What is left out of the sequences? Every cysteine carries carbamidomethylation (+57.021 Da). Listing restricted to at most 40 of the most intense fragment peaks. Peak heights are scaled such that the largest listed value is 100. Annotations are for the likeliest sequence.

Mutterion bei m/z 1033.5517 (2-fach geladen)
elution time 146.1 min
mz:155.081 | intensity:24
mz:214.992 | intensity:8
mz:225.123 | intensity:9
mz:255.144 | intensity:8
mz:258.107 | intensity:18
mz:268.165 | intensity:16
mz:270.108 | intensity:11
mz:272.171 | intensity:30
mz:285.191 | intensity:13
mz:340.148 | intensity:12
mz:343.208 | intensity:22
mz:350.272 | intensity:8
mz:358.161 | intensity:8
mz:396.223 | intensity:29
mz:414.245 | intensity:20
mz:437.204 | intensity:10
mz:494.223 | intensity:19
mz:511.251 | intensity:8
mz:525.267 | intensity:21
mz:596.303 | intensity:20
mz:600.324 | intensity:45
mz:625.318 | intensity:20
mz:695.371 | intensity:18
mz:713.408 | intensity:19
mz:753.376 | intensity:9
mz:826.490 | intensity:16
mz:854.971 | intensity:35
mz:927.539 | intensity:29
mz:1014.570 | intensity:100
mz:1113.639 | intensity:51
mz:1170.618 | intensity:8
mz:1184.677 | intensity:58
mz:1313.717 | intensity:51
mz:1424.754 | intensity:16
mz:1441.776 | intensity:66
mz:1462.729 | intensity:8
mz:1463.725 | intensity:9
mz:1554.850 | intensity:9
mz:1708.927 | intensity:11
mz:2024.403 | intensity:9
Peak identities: 1014.57 [y9] | 1441.78 [y13] | 1184.68 [y11] | 1313.72 [y12] | 1113.64 [y10] | 600.32 [y5] | 854.97 [y16^2] | 272.17 [y2] | 396.22 [internal PGLQ] | 927.54 [y8] | 155.08 [internal PG] | 343.21 [y3] | 525.27 [internal PGLQE] | 625.32 [b6] | 414.25 [y4] | 596.30 [internal PGLQEA] | 713.41 [y6] | 494.22 [b5-18] | 258.11 [internal QE] | 826.49 [y7] | 268.17 [internal PGL] | 1424.75 [y13-17] | 340.15 [b3-18] | 1708.93 [y16] | 270.11 [internal DPG] | 437.20 [b4-18] | 225.12 [b2-18] | 753.38 [b7] | 1554.85 [y14] | 358.16 [b3] | 255.14 [y2-17]
Best hit: ELDPGLQEAVSTLIWAAPR
Assignment confidence: 99%
Formula: C93H148N24O29
Monoisotopic mass: 2065.0844 Da
Precursor error: +2.1 ppm
Matched intensity: 90%
Bond coverage: 14 of 18
Protein: IST1 homolog (IST1, A0A671TQV3)
Position in protein: 91-109
Species: Sparus aurata
Neutral mass: 2065.089 Da

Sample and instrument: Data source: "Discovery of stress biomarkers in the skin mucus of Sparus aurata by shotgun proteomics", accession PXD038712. Sample organism: Sparus aurata. For digestion, trypsin was used. Data acquired on Q Exactive.